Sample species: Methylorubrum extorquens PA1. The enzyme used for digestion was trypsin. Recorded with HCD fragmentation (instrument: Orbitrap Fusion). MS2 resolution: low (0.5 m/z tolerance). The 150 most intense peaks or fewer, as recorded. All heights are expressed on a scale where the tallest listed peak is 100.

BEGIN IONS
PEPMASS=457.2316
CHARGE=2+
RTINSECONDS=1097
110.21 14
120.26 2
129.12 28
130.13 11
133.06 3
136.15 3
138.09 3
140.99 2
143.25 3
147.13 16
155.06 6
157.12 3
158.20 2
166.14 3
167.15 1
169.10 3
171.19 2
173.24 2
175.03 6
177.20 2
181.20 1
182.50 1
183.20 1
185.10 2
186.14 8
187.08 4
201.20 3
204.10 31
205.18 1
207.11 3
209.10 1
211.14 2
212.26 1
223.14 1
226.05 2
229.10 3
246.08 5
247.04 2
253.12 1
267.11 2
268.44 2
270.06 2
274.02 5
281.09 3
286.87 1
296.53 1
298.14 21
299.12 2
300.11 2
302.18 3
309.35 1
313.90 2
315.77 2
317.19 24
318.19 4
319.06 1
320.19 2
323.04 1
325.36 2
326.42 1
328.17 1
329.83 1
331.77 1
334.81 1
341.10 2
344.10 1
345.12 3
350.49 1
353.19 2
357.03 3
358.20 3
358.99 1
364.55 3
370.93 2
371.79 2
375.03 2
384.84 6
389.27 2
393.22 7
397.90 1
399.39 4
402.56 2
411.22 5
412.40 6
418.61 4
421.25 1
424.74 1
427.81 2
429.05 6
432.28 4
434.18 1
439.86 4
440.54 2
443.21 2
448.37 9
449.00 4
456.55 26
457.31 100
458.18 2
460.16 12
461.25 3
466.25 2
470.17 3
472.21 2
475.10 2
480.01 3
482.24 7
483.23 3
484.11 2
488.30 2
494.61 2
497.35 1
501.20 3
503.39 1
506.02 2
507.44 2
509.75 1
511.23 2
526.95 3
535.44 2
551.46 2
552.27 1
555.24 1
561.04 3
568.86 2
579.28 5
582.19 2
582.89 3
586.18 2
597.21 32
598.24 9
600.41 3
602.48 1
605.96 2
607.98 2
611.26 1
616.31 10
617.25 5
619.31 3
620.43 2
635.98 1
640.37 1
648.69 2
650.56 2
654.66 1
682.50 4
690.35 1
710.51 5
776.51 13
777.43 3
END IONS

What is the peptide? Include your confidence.
HC[+57.0215]IADIGK
Reliability: 0.99
Could also be: n/a

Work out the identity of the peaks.
b5 (597.21), y2 (204.10), y1-H2O (129.12), y3 (317.19), b2 (298.14), y1 (147.13), y7 (776.51), y6 (616.31), b5 isotope (598.24), parent-H2O++ (448.37), y2-H2O (186.14), b4 (482.24), b3-H2O (393.22), y6 isotope (617.25), b3 (411.22), b5-H2O (579.28), y4 (432.28), y7 isotope (777.43), b4 isotope (483.23), a2 (270.06)